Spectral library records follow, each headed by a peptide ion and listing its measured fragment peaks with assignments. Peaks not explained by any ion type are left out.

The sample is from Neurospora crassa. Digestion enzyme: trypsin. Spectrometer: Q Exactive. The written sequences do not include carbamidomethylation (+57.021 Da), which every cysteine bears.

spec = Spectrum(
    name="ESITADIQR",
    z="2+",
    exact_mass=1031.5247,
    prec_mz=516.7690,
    mass=np.array([101.071,102.055,145.097,155.081,158.093,173.092,173.128,175.119,187.144,189.087,199.071,201.124,215.139,217.081,242.151,266.150,286.150,288.119,300.155,303.177,312.153,357.176,373.209,399.233,413.203,416.261,514.264,531.289,602.325,685.363,703.372,816.449]),
    intensity=np.array([3.6,4.3,21.3,2.1,1.8,13.1,13.1,42.4,7.0,14.2,24.8,8.6,11.9,13.6,3.0,7.9,17.9,11.2,3.5,11.6,8.4,2.8,2.7,3.1,11.8,66.5,8.3,45.1,67.0,2.2,100.0,16.5]),
    annotation=["imm(Q)","a1","internal TA-CO","internal TA-H2O","y1-NH3","internal TA","internal SI-CO","y1","internal IT-CO","a2","b2-H2O","internal SI","internal IT","b2","internal IQ","y4^2+","y2-NH3","internal TAD","internal ADI","y2","b3-H2O","internal DIQ","internal SITA","y3-NH3","b4-H2O","y3","y4-NH3","y4","y5","y6-H2O","y6","y7"]
)
P(correct): 0.99

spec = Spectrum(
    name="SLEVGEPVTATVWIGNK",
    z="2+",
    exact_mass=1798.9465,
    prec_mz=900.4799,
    mass=np.array([102.055,129.102,130.086,147.113,157.097,159.091,169.133,173.128,183.113,187.071,197.128,201.123,211.108,215.138,229.119,243.133,244.131,261.156,268.129,280.165,286.139,298.177,312.154,318.177,330.166,431.261,468.246,470.258,617.341,716.405,817.451,989.543,1185.664]),
    intensity=np.array([12.4,37.2,7.3,11.0,7.7,9.4,17.7,79.2,16.9,21.5,12.7,100.0,9.9,6.3,11.9,15.9,6.5,6.0,24.5,9.8,8.5,11.0,13.0,25.5,53.0,18.0,8.4,6.1,34.1,7.4,11.0,17.2,32.2]),
    annotation=["imm(E)","y1-H2O","y1-NH3","y1","internal VG","imm(W)","internal PV-CO","a2","b2-H2O","internal GE","internal PV","b2","internal EV-H2O","internal LE-CO","internal EV","internal LE","y2-NH3","y2","internal EVG-H2O","internal PVT-H2O","internal EVG","internal PVT","b3-H2O","y3","b3","y4","b5-H2O","internal PVTAT","y5","y6","y7","y9","y11"]
)
P(correct): 0.99

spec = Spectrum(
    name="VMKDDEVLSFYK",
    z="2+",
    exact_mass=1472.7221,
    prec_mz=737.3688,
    mass=np.array([104.053,120.081,129.102,130.086,136.076,147.113,203.121,292.166,310.176,344.145,359.156,360.105,457.244,459.172,544.276,622.317,657.362,756.421,885.458,1000.502,1115.524,1243.630]),
    intensity=np.array([7.9,29.1,100.0,13.7,55.0,24.0,30.7,4.6,24.5,5.5,4.2,8.9,12.4,8.6,19.2,9.2,12.1,4.8,4.4,8.1,18.9,10.4]),
    annotation=["imm(M)","imm(F)","y1-H2O","y1-NH3","imm(Y)","y1","a2","y2-H2O","y2","internal DEV","internal KDD","internal DDE","y3","internal DDEV","y4","y10^2+","y5","y6","y7","y8","y9","y10"]
)
P(correct): 0.99

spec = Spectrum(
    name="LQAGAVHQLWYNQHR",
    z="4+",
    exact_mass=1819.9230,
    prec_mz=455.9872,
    mass=np.array([101.071,110.072,136.076,159.092,175.119,242.150,312.177,359.172,365.193,440.236,554.279,717.343,903.419]),
    intensity=np.array([24.3,100.0,98.0,71.0,55.6,16.9,13.2,16.7,10.8,12.0,26.1,27.7,15.4]),
    annotation=["imm(Q)","imm(H)","imm(Y)","imm(W)","y1","b2","y2","y5^2+","internal VHQ","y3","y4","y5","y6"]
)
P(correct): 0.99

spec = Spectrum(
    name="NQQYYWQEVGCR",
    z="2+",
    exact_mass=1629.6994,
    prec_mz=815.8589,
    mass=np.array([101.071,136.075,159.091,175.119,225.099,226.082,243.109,264.133,286.138,292.129,318.122,354.140,371.166,375.141,392.170,491.239,517.201,534.229,620.282,731.313,748.340,934.418,1097.482,1260.543,1371.567,1388.604]),
    intensity=np.array([45.0,49.1,24.2,37.5,12.7,69.9,100.0,13.9,11.2,10.8,10.1,39.3,70.1,13.7,64.2,55.2,12.3,18.6,41.4,20.8,57.5,96.7,86.2,54.8,10.2,22.3]),
    annotation=["imm(Q)","imm(Y)","imm(W)","y1","b2-H2O","b2-NH3","b2","internal QY-CO","internal EVG","internal QY","y2-NH3","b3-NH3","b3","y3-NH3","y3","y4","b4-NH3","b4","y5","y6-NH3","y6","y7","y8","y9","y10-NH3","y10"]
)
P(correct): 0.99